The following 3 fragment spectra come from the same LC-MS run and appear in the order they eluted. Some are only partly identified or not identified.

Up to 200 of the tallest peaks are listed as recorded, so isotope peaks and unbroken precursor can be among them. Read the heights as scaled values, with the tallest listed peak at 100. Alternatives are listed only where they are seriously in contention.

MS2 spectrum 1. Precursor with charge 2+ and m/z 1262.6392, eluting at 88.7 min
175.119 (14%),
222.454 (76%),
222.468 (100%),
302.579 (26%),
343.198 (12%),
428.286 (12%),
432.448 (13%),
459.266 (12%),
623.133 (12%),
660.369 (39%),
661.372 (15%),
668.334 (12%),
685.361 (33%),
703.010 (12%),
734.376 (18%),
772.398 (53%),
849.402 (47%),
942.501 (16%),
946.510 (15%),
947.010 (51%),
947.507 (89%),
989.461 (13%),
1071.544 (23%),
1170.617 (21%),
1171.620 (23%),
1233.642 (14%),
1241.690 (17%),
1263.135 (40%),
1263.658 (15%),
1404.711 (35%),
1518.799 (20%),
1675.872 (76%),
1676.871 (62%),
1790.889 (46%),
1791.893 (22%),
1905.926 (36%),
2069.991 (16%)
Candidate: KVDLYDN(+0.98)GTIAYVEAVSPELGNR - high, 90%
Protein: AAA+ ATPase domain-containing protein (KK1_027962, A0A151S648)
Organism: Cajanus cajan
Residues the ladder does not order: K1-D3, L4-Y5, G8-I10, A11-Y12, A15-V16, P18-E19, L20-N22
Peak labels: [(1675.872, "y_16+"), (1676.871, "y_16+ isotope"), (772.398, "y_7+"), (849.402, "b_7+"), (1790.889, "y_17+"), (1905.926, "y_18+"), (1404.711, "y_13+"), (685.361, "y_6+"), (1171.620, "y_11+ isotope"), (1071.544, "y_10+"), (1791.893, "y_17+ isotope"), (1170.617, "y_11+"), (734.376, "b_6+"), (942.501, "y_9+"), (175.119, "y_1+"), (989.461, "b_9-H2O+"), (343.198, "b_3+"), (668.334, "y_6-NH3+"), (459.266, "y_4+")]

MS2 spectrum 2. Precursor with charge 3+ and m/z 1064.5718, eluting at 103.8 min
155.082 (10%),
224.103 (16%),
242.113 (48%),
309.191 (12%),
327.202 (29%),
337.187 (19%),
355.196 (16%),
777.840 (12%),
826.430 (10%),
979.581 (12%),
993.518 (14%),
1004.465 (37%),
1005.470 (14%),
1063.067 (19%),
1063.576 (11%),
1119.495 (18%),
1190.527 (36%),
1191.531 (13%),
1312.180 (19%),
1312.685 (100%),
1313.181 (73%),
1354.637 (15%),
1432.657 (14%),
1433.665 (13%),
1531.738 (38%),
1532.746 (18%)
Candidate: IVPGSLPSSVEGPIILVVNKADGDEEVTAAGR selected as M+2 - low, 60%
Peak labels: [(1312.685, "y_26++ isotope"), (1313.181, "y_26++ 2nd isotope"), (242.113, "int(PGS)"), (1531.738, "y_15+"), (1004.465, "y_10+"), (1190.527, "y_12+"), (1312.180, "y_26++"), (1532.746, "y_15+ isotope"), (1119.495, "y_11+"), (224.103, "int(PGS-H2O)"), (355.196, "int(PGSL)"), (1005.470, "y_10+ isotope"), (1432.657, "y_14+"), (1433.665, "y_14+ isotope"), (1191.531, "y_12+ isotope")]

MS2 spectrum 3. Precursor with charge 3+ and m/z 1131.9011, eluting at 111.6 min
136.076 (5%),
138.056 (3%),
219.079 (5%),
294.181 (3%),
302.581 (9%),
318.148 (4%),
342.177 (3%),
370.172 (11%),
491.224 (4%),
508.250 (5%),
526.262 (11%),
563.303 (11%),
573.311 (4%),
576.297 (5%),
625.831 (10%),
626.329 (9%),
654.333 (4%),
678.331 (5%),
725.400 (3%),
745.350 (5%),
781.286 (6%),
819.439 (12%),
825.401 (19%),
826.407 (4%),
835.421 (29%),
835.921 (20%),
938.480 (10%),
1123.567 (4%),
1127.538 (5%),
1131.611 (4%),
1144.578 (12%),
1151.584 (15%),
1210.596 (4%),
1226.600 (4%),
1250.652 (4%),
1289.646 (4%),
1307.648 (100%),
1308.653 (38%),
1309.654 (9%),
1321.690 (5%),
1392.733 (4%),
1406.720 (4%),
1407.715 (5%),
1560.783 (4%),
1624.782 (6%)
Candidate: VGQGPSPPVGFQVAANYVAM(+15.99)VPSGQIFDSSLEK selected as M+1 - very high, 99%
Protein: peptidylprolyl isomerase (KK1_012281, A0A151TG42)
Organism: Cajanus cajan
Residues the ladder does not order: V1-G4, P5-S6, P7-V9, G10-Q12, N16-V18, A19-M20, G24-Q25, S29-K33
Peak labels: [(1307.648, "y_12+"), (1308.653, "y_12+ isotope"), (825.401, "y_7+"), (1151.584, "b_12+"), (819.439, "b_9+"), (370.172, "int(QGPS)"), (526.262, "b_6+"), (563.303, "y_5+"), (938.480, "y_8+"), (1309.654, "y_12+ 2nd isotope"), (626.329, "int(PPVGFQ)"), (1624.782, "y_15+"), (678.331, "y_6+"), (219.079, "int(AM(+15.99))"), (508.250, "b_6-H2O+"), (1321.690, "b_14+"), (1407.715, "y_13+ isotope"), (136.076, "immonium Y"), (1289.646, "y_12-H2O+"), (1406.720, "y_13+"), (1123.567, "y_10+"), (1250.652, "b_13+"), (1560.783, "y_15-CH4SO+"), (318.148, "int(VAM(+15.99))"), (826.407, "y_7+ isotope"), (654.333, "y_12++"), (1210.596, "y_11+"), (1392.733, "b_15+"), (342.177, "b_4+"), (294.181, "int(PPV)")]

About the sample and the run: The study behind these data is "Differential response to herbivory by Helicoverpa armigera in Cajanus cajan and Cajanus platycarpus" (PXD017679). organism=Cajanus cajan. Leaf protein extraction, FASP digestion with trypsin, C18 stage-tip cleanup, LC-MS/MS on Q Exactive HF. The sample: material: leaf. Digest: trypsin. Instrument of acquisition: Q Exactive HF.